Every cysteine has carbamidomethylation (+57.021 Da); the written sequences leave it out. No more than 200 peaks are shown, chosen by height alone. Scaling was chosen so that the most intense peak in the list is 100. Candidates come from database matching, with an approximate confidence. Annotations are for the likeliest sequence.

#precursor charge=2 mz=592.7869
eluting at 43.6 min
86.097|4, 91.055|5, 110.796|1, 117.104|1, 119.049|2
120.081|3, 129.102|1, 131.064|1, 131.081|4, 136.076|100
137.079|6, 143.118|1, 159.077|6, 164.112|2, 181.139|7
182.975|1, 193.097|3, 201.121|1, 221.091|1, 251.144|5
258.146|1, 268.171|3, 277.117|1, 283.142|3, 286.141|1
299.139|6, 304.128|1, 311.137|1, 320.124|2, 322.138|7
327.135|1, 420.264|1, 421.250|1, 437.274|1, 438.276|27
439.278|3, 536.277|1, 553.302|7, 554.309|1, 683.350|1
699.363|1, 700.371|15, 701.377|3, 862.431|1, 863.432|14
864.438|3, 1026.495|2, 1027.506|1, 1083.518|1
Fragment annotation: 181.139: y1 +R(+6); 268.171: y2 +S; 438.276: y4 +GI; 553.302: y5 +D; 700.371: y6 +F; 863.432: y7 +Y; 1026.495: y8 +Y; 1083.518: y9 +G; 159.077: b2 +TG; 322.138: b3 +Y; 164.112: y1-NH3; 251.144: y2-NH3; 420.264: y4-H2O; 421.250: y4-NH3; 536.277: y5-NH3; 683.350: y6-NH3; 304.128: b3-H2O; 131.081: a2; 193.097: int(GY-CO); 201.121: int(IS); 221.091: int(GY); 258.146: int(GIS); 283.142: int(YF-CO); 286.141: int(DGI); 299.139: int(YY-CO); 311.137: int(YF); 320.124: int(FDG); 327.135: int(YY); 86.097: immonium L/I; 120.081: immonium F; 136.076: immonium Y; 137.079: immonium Y M+1; 439.278: y4 M+1; 554.309: y5 M+1; 701.377: y6 M+1; 864.438: y7 M+1; 1027.506: y8 M+1
Putative peptide: TGYYFDGISR(+6)
Probability correct: 99%
Alternative assignments: -
Modified residues: a heavy SILAC label on R10 | Chemical formula: C48[13C]6H75N13O17 | Explained intensity: 94% | Bond coverage: 8 of 9 | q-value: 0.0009 | Species: Homo sapiens | Measured neutral mass: 1183.559 Da | Residues the ladder does not order: G7-I8

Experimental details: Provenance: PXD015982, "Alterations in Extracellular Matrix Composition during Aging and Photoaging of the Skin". Sample species: Homo sapiens. Experimental condition: material: skin, inner arm (sun-protected). enzyme=trypsin. Instrument used: LTQ Orbitrap Velos.